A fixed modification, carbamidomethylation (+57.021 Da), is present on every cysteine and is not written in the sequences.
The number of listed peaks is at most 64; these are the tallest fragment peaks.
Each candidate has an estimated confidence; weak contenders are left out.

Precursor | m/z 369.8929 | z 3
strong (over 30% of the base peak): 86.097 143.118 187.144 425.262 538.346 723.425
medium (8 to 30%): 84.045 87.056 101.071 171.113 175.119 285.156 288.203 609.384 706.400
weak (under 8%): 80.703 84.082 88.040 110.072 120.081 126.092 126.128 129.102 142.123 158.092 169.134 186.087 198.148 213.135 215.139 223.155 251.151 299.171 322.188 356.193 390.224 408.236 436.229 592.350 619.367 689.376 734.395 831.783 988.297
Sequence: TLGINALHIR
Chance of being right: 99%
Competing matches: none found
Chemical formula: C49H86N16O13
Error: +0.8 ppm
Matched intensity: 89%
Bonds covered: 7 of 9
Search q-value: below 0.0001
Protein match: Putative 40s ribosomal protein S14 (G4VHS0)
Precursor neutral mass: 1106.657 Da
Order taken from the database: T1-L2, G3-I4
Peak labels: 175.12 -> y1; 288.20 -> y2; 425.26 -> y3; 213.14 -> y3^2; 538.35 -> y4; 609.38 -> y5; 723.43 -> y6; 215.14 -> b2; 158.09 -> y1-17; 408.24 -> y3-17; 706.40 -> y6-17; 187.14 -> a2; 143.12 -> LG-28 internal; 171.11 -> LG internal; 186.09 -> NA internal; 223.16 -> LH-28 internal; 251.15 -> LH internal; 285.16 -> GIN internal; 299.17 -> INA internal; 322.19 -> ALH internal; 356.19 -> GINA internal; 436.23 -> NALH internal; 86.10 -> imm L/I; 87.06 -> imm N; 110.07 -> imm H

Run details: Material from Schistosoma mansoni was analysed. The sample: material: esophageal fragment; time: adult, 45 days after mouse infection. Digestion of the proteins employed trypsin.